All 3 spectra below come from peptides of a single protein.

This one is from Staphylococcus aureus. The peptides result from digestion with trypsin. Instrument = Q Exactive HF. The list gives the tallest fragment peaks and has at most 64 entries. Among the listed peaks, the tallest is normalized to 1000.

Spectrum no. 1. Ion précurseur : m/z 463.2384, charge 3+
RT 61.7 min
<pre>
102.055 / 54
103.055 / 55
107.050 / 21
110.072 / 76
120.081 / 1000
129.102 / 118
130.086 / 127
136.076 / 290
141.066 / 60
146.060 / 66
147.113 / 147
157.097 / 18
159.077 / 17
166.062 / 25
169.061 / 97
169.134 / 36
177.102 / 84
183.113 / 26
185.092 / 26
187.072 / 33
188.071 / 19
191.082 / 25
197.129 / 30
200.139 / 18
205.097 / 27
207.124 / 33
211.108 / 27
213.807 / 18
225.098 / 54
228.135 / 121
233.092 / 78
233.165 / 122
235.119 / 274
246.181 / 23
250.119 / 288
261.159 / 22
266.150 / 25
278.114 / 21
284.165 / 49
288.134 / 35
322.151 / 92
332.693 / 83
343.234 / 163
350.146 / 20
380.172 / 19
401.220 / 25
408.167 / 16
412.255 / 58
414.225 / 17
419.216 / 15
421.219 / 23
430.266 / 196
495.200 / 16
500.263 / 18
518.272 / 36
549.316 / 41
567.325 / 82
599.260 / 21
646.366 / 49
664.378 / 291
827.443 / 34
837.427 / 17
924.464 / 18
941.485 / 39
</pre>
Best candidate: EGFINYPHSPVK
Confidence: 0.99
Other possibilities: -
Fragment ions:
<pre>
102.055 / 54 a1
103.055 / 55 unassigned
107.050 / 21 unassigned
110.072 / 76 imm H
120.081 / 1000 imm F
129.102 / 118 y1-18
130.086 / 127 y1-17
136.076 / 290 imm Y
141.066 / 60 unassigned
146.060 / 66 unassigned
147.113 / 147 y1
157.097 / 18 internal SP-28
159.077 / 17 a2
166.062 / 25 unassigned
169.061 / 97 b2-18
169.134 / 36 internal PV-28
177.102 / 84 internal GF-28
183.113 / 26 unassigned
185.092 / 26 internal SP
187.072 / 33 b2
188.071 / 19 unassigned
191.082 / 25 unassigned
197.129 / 30 internal PV
200.139 / 18 internal IN-28
205.097 / 27 internal GF
207.124 / 33 y4-17^2
211.108 / 27 unassigned
213.807 / 18 unassigned
225.098 / 54 internal HS
228.135 / 121 internal IN
233.092 / 78 unassigned
233.165 / 122 internal FI-28
235.119 / 274 internal PH
246.181 / 23 y2
250.119 / 288 internal NY-28
261.159 / 22 internal FI
266.150 / 25 unassigned
278.114 / 21 internal NY
284.165 / 49 y5^2
288.134 / 35 unassigned
322.151 / 92 internal PHS
332.693 / 83 y6^2
343.234 / 163 y3
350.146 / 20 unassigned
380.172 / 19 unassigned
401.220 / 25 y10^3
408.167 / 16 unassigned
412.255 / 58 y4-18
414.225 / 17 y7^2
419.216 / 15 unassigned
421.219 / 23 internal HSPV
430.266 / 196 y4
495.200 / 16 unassigned
500.263 / 18 unassigned
518.272 / 36 internal PHSPV
549.316 / 41 y5-18
567.325 / 82 y5
599.260 / 21 unassigned
646.366 / 49 y6-18
664.378 / 291 y6
827.443 / 34 y7
837.427 / 17 unassigned
924.464 / 18 y8-17
941.485 / 39 y8
</pre>

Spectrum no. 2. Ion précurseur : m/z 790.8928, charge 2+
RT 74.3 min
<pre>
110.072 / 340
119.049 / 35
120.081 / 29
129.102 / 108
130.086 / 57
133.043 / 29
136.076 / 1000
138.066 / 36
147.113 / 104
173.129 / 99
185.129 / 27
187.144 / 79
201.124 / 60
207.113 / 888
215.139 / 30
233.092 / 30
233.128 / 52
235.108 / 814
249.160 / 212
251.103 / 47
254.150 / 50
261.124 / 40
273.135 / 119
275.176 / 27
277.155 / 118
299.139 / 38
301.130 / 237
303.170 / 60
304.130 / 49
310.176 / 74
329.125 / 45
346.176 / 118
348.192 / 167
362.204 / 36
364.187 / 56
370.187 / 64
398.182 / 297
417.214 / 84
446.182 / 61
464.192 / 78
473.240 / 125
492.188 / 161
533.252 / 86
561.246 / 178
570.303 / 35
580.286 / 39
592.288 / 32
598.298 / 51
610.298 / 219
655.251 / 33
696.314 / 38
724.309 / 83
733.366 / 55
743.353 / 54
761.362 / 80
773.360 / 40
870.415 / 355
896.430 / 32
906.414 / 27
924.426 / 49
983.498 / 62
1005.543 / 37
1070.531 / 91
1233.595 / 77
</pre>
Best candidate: AYLYSLPYHYYK
Confidence: 0.99
Other possibilities: -
Fragment ions:
<pre>
110.072 / 340 imm H
119.049 / 35 unassigned
120.081 / 29 unassigned
129.102 / 108 y1-18
130.086 / 57 y1-17
133.043 / 29 unassigned
136.076 / 1000 imm Y
138.066 / 36 unassigned
147.113 / 104 y1
173.129 / 99 internal SL-28
185.129 / 27 unassigned
187.144 / 79 unassigned
201.124 / 60 internal SL
207.113 / 888 a2
215.139 / 30 unassigned
233.092 / 30 internal YS-18
233.128 / 52 internal PY-28
235.108 / 814 b2
249.160 / 212 internal YL-28
251.103 / 47 internal YS
254.150 / 50 unassigned
261.124 / 40 internal PY
273.135 / 119 internal YH-28
275.176 / 27 unassigned
277.155 / 118 internal YL
299.139 / 38 unassigned
301.130 / 237 internal YH
303.170 / 60 unassigned
304.130 / 49 unassigned
310.176 / 74 y2
329.125 / 45 unassigned
346.176 / 118 internal LYS-18
348.192 / 167 b3
362.204 / 36 unassigned
364.187 / 56 internal LYS
370.187 / 64 unassigned
398.182 / 297 internal PYH
417.214 / 84 unassigned
446.182 / 61 unassigned
464.192 / 78 internal YHY
473.240 / 125 y3
492.188 / 161 unassigned
533.252 / 86 unassigned
561.246 / 178 internal PYHY
570.303 / 35 unassigned
580.286 / 39 unassigned
592.288 / 32 y4-18
598.298 / 51 unassigned
610.298 / 219 y4
655.251 / 33 unassigned
696.314 / 38 unassigned
724.309 / 83 internal PYHYY
733.366 / 55 unassigned
743.353 / 54 unassigned
761.362 / 80 unassigned
773.360 / 40 y5
870.415 / 355 y6
896.430 / 32 unassigned
906.414 / 27 unassigned
924.426 / 49 unassigned
983.498 / 62 y7
1005.543 / 37 unassigned
1070.531 / 91 y8
1233.595 / 77 y9
</pre>

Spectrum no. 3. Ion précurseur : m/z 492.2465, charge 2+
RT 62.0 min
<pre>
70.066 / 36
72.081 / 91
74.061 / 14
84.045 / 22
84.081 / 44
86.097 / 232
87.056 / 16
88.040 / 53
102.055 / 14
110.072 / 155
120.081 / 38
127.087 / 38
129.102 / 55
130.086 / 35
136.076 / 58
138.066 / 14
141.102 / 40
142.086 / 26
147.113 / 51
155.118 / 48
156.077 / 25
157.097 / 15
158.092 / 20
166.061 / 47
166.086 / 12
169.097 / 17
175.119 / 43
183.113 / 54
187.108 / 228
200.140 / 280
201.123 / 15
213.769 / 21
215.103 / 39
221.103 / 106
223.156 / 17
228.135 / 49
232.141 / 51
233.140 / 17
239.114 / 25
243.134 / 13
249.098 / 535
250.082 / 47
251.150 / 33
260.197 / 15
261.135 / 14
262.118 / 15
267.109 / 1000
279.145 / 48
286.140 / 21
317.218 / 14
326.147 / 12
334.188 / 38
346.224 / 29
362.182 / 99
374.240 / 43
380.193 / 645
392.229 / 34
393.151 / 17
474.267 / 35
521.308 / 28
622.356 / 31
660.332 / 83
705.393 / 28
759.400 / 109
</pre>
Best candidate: DVM[+15.9949]TFGGLK
Confidence: 0.99
Other possibilities: -
Fragment ions:
<pre>
70.066 / 36 unassigned
72.081 / 91 imm V
74.061 / 14 imm T
84.045 / 22 unassigned
84.081 / 44 imm K-17
86.097 / 232 imm L/I
87.056 / 16 unassigned
88.040 / 53 a1
102.055 / 14 unassigned
110.072 / 155 unassigned
120.081 / 38 imm F
127.087 / 38 unassigned
129.102 / 55 y1-18
130.086 / 35 y1-17
136.076 / 58 unassigned
138.066 / 14 unassigned
141.102 / 40 unassigned
142.086 / 26 unassigned
147.113 / 51 y1
155.118 / 48 unassigned
156.077 / 25 unassigned
157.097 / 15 unassigned
158.092 / 20 unassigned
166.061 / 47 unassigned
166.086 / 12 unassigned
169.097 / 17 unassigned
175.119 / 43 unassigned
183.113 / 54 unassigned
187.108 / 228 a2
200.140 / 280 unassigned
201.123 / 15 unassigned
213.769 / 21 unassigned
215.103 / 39 b2
221.103 / 106 unassigned
223.156 / 17 unassigned
228.135 / 49 unassigned
232.141 / 51 unassigned
233.140 / 17 unassigned
239.114 / 25 unassigned
243.134 / 13 unassigned
249.098 / 535 unassigned
250.082 / 47 unassigned
251.150 / 33 unassigned
260.197 / 15 y2
261.135 / 14 unassigned
262.118 / 15 unassigned
267.109 / 1000 unassigned
279.145 / 48 unassigned
286.140 / 21 unassigned
317.218 / 14 y3
326.147 / 12 unassigned
334.188 / 38 unassigned
346.224 / 29 unassigned
362.182 / 99 unassigned
374.240 / 43 y4
380.193 / 645 unassigned
392.229 / 34 unassigned
393.151 / 17 unassigned
474.267 / 35 unassigned
521.308 / 28 y5
622.356 / 31 y6
660.332 / 83 unassigned
705.393 / 28 y7-64
759.400 / 109 unassigned
</pre>

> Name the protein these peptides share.
Acetate kinase (ackA, Q931P6).

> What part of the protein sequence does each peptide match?
AYLYSLPYHYYK (158-169), EGFINYPHSPVK (366-377), DVMTFGGLK (392-400).

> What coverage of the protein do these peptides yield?
Residue count: 33 covered of 400 total (8%).